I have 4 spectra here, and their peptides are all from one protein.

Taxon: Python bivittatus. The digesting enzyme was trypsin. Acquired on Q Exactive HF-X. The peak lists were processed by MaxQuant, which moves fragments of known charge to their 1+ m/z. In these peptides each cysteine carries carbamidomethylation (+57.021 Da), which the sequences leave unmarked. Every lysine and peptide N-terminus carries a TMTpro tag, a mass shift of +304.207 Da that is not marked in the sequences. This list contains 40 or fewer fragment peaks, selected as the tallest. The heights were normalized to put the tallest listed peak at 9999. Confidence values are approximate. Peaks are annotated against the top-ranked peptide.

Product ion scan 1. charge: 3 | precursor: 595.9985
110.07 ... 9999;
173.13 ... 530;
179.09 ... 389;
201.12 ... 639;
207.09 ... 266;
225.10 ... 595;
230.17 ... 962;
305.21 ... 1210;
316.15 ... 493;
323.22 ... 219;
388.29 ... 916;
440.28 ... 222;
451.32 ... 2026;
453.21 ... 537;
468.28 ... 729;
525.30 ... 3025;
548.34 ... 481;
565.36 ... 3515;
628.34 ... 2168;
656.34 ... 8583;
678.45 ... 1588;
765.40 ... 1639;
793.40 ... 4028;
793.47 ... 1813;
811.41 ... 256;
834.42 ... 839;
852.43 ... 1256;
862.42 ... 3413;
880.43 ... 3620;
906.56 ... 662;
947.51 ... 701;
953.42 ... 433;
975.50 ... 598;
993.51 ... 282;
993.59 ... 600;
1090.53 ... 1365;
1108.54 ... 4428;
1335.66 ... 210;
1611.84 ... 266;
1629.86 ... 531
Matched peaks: 451.32 y1, 565.36 y2, 678.45 y3, 793.47 y4, 906.56 y5, 993.59 y6, 468.28 b1, 525.30 b2, 656.34 b3, 793.40 b4, 880.43 b5, 993.51 b6, 1108.54 b7, 1335.66 b9, 548.34 y2-NH3, 862.42 b5-H2O, 975.50 b6-H2O, 1090.53 b7-H2O, 440.28 a1, 628.34 a3, 765.40 a4, 852.43 a5, 173.13 internal SL-CO, 201.12 internal SL, 207.09 internal HS-H2O, 225.10 internal HS, 316.15 internal SLD, 453.21 internal HSLD, 110.07 H immonium, 305.21 intact tag
Candidate peptides:
  YGMHSLDINK: very high, 99%

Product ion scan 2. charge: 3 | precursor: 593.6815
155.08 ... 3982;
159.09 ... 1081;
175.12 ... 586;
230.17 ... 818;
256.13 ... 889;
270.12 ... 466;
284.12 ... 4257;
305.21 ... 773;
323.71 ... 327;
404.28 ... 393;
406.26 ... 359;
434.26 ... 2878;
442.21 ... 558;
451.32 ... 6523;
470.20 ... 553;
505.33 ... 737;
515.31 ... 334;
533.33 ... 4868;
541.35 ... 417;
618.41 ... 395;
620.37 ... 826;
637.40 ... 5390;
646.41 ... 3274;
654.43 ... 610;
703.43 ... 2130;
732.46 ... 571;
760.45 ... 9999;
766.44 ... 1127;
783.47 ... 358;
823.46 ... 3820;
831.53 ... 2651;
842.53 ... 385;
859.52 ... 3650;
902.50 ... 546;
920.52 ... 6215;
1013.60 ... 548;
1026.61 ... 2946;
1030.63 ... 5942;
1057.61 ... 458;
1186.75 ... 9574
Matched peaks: 451.32 y1, 637.40 y2, 766.44 y3, 823.46 y4, 920.52 y5, 434.26 b1, 533.33 b2, 646.41 b3, 703.43 b4, 760.45 b5, 859.52 b6, 1013.60 b8, 620.37 y2-NH3, 902.50 y5-H2O, 515.31 b2-H2O, 406.26 a1, 505.33 a2, 618.41 a3, 732.46 a5, 831.53 a6, 155.08 internal PG, 284.12 internal PGE, 470.20 internal PGEW, 159.09 W immonium, 305.21 intact tag
Candidate peptides:
  EVIGGVPGEWK: very high, 99%

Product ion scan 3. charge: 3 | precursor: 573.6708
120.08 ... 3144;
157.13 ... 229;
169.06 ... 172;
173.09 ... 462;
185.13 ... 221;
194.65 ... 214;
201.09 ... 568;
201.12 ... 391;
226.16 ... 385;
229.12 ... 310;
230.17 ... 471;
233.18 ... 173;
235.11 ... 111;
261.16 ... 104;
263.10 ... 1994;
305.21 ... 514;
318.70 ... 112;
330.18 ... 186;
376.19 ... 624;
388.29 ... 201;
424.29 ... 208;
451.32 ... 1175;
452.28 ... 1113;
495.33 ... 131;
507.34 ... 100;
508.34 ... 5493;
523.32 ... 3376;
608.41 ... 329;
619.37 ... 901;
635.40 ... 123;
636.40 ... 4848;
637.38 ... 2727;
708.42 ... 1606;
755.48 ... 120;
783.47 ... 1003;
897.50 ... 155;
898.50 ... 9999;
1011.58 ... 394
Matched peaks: 451.32 y1, 226.16 y1^2+, 508.34 y2, 637.38 y3, 708.42 y4, 452.28 b1, 523.32 b2, 636.40 b3, 783.47 b4, 898.50 b5, 1011.58 b6, 619.37 y3-H2O, 424.29 a1, 495.33 a2, 608.41 a3, 755.48 a4, 157.13 internal AL-CO, 173.09 internal AE-CO, 185.13 internal AL, 201.09 internal AE, 201.12 internal DL-CO, 229.12 internal DL, 235.11 internal FD-CO, 261.16 internal LF, 263.10 internal FD, 376.19 internal LFD, 120.08 F immonium, 305.21 intact tag
Candidate peptides:
  FALFDLAEGK: very high, 99%

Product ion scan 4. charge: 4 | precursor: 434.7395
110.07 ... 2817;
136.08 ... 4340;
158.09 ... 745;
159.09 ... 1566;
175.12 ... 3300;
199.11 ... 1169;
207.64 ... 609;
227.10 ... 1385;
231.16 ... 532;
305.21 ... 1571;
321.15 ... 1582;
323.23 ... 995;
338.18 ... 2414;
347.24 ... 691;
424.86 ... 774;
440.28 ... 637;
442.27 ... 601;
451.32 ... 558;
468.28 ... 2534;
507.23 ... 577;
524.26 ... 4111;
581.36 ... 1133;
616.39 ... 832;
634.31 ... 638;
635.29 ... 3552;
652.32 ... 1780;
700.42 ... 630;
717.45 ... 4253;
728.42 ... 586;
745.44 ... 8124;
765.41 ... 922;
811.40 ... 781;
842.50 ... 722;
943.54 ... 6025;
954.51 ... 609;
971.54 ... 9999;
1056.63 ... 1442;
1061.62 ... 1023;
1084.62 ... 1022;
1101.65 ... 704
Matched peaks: 175.12 y1, 338.18 y2, 524.26 y3, 652.32 y4, 765.41 y5, 231.16 b1^2+, 745.44 b3, 842.50 b4, 971.54 b5, 1084.62 b6, 158.09 y1-NH3, 321.15 y2-NH3, 507.23 y3-NH3, 634.31 y4-H2O, 635.29 y4-NH3, 728.42 b3-NH3, 954.51 b5-NH3, 717.45 a3, 943.54 a5, 1056.63 a6, 199.11 internal PE-CO, 227.10 internal PE, 110.07 H immonium, 136.08 Y immonium, 159.09 W immonium, 305.21 intact tag
Candidate peptides:
  RFHPEIQWYR: very high, 99%

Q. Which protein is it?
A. Myomesin-1-like (LOC103061972, A0A9F2QWU4).

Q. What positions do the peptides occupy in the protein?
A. YGMHSLDINK (317-326), RFHPEIQWYR (422-431), FALFDLAEGK (683-692), EVIGGVPGEWK (970-980).

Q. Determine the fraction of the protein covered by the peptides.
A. 41 of 1332 residues covered (3%).